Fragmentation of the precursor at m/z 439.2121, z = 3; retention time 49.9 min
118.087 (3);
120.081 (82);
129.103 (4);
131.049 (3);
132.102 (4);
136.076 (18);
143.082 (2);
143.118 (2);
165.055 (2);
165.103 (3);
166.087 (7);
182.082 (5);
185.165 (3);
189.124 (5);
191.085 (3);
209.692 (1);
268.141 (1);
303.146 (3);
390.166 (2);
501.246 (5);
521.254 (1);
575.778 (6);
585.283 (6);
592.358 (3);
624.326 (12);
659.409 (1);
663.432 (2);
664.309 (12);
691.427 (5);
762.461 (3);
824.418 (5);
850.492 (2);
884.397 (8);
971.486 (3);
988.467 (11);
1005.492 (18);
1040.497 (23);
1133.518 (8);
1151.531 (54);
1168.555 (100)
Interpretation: FQRGYYRYY
Posterior probability: 0.99
PTMs: none | Precursor error: -0.1 ppm | Share of listed intensity explained: 70% | Backbone bonds with an ion: 7 of 8 | Protein match: ATP synthase F(0) complex subunit f, mitochondrial (ATP5MF, P56134) | Organism: Homo sapiens | Stretches of unproven order: G4-Y5
Interpreted peaks: 120.081 [F immonium] | 136.076 [Y immonium] | 182.082 [y1] | 501.246 [y3] | 664.309 [y4] | 884.397 [y6] | 971.486 [b7] | 1040.497 [y7] | 1151.531 [y8-NH3] | 1168.555 [y8]

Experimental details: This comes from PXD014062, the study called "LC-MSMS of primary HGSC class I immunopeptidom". The sample is from Homo sapiens. The sample: material: ovarian tumor tissue; clinical group: high-grade serous ovarian carcinoma; extract: MHC class I immunoprecipitated peptides (W6/32). Measurement was carried out with no protease digestion. For these measurements the instrument was Q Exactive HF.